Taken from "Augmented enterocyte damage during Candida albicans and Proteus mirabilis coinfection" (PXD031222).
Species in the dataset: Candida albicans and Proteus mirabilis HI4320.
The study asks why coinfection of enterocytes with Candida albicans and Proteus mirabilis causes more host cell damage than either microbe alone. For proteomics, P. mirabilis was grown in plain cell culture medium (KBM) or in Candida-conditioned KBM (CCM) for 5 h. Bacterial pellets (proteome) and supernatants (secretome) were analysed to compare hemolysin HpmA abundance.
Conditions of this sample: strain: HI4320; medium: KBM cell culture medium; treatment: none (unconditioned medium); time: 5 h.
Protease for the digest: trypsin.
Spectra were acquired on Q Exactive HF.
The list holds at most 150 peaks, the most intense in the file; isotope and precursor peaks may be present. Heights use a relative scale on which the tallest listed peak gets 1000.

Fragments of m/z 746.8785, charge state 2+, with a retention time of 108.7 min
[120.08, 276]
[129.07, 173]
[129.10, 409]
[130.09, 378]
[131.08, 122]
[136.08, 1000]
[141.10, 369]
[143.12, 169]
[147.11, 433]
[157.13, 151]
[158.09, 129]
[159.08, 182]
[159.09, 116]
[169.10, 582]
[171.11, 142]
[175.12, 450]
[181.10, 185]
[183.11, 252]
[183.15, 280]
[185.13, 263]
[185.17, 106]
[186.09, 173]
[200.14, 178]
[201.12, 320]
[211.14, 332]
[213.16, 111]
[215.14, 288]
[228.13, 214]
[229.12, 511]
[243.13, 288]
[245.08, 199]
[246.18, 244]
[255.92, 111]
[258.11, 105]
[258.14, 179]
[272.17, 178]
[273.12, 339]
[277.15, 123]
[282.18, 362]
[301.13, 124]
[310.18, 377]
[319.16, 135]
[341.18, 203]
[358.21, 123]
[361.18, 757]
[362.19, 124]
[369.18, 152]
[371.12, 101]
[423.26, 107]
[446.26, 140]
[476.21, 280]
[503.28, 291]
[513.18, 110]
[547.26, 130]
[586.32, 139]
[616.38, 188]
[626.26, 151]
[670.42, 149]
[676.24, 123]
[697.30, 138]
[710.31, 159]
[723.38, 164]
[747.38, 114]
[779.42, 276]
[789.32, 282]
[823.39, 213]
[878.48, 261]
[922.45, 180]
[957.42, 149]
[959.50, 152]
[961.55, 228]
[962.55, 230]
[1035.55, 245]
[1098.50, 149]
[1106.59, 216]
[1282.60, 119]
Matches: {"LPALDMEHYLYK": 0.99}
Modifications: none | Elemental formula: C70H105N15O19S | Monoisotopic mass: 1491.7432 Da | Mass error: -0.5 ppm | Bonds covered: 8 of 11 | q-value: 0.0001 | Protein: OLD protein-like TOPRIM domain-containing protein (PMI0685, B4EV78) | Neutral mass: 1491.742 Da | Residues whose order the peaks leave open: L1-P2, D5-E7
Identified fragments:
147.11 → y1
310.18 → y2
423.26 → y3
586.32 → y4
723.38 → y5
1098.50 → y8
1282.60 → y10
211.14 → b2
282.18 → b3
129.10 → y1-H2O
130.09 → y1-NH3
183.15 → a2
513.18 → int(DMEH)
136.08 → imm. Y
Probable co-eluting peptide: SANIALVLYADGER (2+), giving b2 159.08, y1 175.12, b3 273.12, y3 361.18, y4 476.21, y6 710.31, y7 823.39, y9 1035.55, y10 1106.59